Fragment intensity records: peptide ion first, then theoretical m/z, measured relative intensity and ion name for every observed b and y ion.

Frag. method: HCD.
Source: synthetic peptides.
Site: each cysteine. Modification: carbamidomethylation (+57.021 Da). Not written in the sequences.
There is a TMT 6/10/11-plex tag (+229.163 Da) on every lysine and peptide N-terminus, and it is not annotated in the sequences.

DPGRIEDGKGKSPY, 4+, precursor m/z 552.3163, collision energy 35
- [279.134, 5] (y2)
- [328.190, 7] (b4++)
- [345.197, 100] (b1)
- [449.253, 3] (b6++)
- [476.273, 1] (b9+++)
- [499.271, 1] (b3)
- [506.767, 19] (b7++)
- [597.866, 18] (y7++)
- [621.356, 73] (y13+++)
- [655.372, 3] (b4)
- [719.901, 2] (y9++)
- [776.443, 2] (y10++)
- [854.493, 4] (y11++)

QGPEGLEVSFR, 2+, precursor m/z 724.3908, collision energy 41
- [175.119, 100] (y1)
- [322.187, 22] (y2)
- [358.229, 93] (b1)
- [409.219, 23] (y3)
- [415.250, 51] (b2)
- [508.288, 64] (y4)
- [512.303, 4] (b3)
- [637.330, 15] (y5)
- [641.346, 35] (b4)
- [698.367, 98] (b5)
- [750.414, 6] (y6)
- [807.436, 64] (y7)
- [811.451, 50] (b6)
- [936.479, 8] (y8)
- [940.494, 70] (b7)
- [1033.531, 26] (y9)
- [1039.562, 10] (b8)
- [1090.553, 52] (y10)
- [1126.594, 5] (b9)

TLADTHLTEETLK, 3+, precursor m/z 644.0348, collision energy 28
- [376.276, 42] (y1)
- [434.740, 100] (b6++)
- [489.360, 26] (y2)
- [491.282, 62] (b7++)
- [531.816, 3] (y7++)
- [541.806, 47] (b8++)
- [590.407, 36] (y3)
- [600.345, 5] (y8++)
- [606.327, 31] (b9++)
- [630.366, 57] (b4)
- [650.869, 50] (y9++)
- [670.848, 49] (b10++)
- [719.450, 34] (y4)
- [721.372, 25] (b11++)
- [731.414, 23] (b5)
- [777.914, 5] (b12++)
- [848.493, 30] (y5)
- [868.473, 8] (b6)
- [949.540, 64] (y6)
- [981.557, 4] (b7)
- [1062.624, 17] (y7)